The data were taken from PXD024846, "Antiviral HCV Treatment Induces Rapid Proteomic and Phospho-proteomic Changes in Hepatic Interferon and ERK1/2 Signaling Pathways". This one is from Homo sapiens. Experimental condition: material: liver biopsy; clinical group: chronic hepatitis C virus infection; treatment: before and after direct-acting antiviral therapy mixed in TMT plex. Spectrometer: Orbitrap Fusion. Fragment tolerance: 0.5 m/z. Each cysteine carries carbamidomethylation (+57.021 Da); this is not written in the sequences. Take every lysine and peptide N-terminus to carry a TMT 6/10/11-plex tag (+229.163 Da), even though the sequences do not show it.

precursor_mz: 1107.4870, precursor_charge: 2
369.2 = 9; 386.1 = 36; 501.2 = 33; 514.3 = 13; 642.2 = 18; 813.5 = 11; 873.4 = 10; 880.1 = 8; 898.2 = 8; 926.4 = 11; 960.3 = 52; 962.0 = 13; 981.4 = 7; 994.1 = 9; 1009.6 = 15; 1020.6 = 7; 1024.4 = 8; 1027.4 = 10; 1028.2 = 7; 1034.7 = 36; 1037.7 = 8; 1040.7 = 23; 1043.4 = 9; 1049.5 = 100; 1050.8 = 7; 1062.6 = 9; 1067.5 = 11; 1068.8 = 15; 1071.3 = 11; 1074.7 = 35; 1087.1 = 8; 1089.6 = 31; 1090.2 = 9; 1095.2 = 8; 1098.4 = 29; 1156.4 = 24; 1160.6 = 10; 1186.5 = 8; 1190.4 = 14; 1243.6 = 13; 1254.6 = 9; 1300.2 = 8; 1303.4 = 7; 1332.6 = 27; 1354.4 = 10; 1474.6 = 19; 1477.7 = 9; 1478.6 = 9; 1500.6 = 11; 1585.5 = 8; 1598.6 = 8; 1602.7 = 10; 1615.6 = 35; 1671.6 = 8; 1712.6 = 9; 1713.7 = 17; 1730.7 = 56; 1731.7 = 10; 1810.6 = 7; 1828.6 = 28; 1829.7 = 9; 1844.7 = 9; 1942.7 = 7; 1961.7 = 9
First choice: GSAS(+79.97)QGNLTESWADDNPR
How sure: 0.75
Could also be: GS(+79.97)ASQGNLTESWADDNPR 0.20
Neutral mass: 2212.959 Da
Annotation (first sequence):
369.2: y3-NH3
386.1: y3
501.2: y4
514.3: b4-H3PO4
642.2: b5-H3PO4
873.4: y7
926.4: b8-H3PO4
960.3: y8
1024.4: b8
1027.4: b9-H3PO4
1028.2: b9-H3PO4 13C
1071.3: y9-H2O
1089.6: y9
1098.4: precursor-H2O²⁺
1156.4: b10-H3PO4
1190.4: y10
1243.6: b11-H3PO4
1254.6: b10
1303.4: y11
1474.6: y13
1500.6: b13-H3PO4
1585.5: y14-NH3
1598.6: b13
1602.7: y14
1615.6: b14-H3PO4
1671.6: y15-H3PO4
1713.7: b14
1730.7: b15-H3PO4
1731.7: b15-H3PO4 13C
1810.6: b15-H2O
1828.6: b15
1844.7: b16-H3PO4
1942.7: b16